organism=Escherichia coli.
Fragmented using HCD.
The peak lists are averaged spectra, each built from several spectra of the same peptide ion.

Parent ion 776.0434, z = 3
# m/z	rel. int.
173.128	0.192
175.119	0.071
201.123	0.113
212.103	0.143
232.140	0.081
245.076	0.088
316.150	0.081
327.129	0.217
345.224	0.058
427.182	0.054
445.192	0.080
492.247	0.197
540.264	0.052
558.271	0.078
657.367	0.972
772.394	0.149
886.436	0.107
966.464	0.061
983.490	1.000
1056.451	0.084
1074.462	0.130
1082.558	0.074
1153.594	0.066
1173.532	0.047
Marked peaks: {"a2": 173.128, "y1": 175.119, "b2": 201.123, "internal-PN": 212.103, "y2": 232.140, "internal-DE": 245.076, "b3": 316.150, "internal-PND": 327.129, "y3": 345.224, "b4-18": 427.182, "b4": 445.192, "y9^2": 492.247, "b5-18": 540.264, "b5": 558.271, "y6": 657.367, "y7": 772.394, "y8": 886.436, "y9-17": 966.464, "y9": 983.490, "b10-18": 1056.451, "b10": 1074.462, "y10": 1082.558, "y11": 1153.594, "b11": 1173.532}
Putative IDs:
1. SLDELQDGSQ(deam)VAVPNDPTNLGR (weak)
2. SLDELQ(deam)DGSQVAVPNDPTNLGR (weak)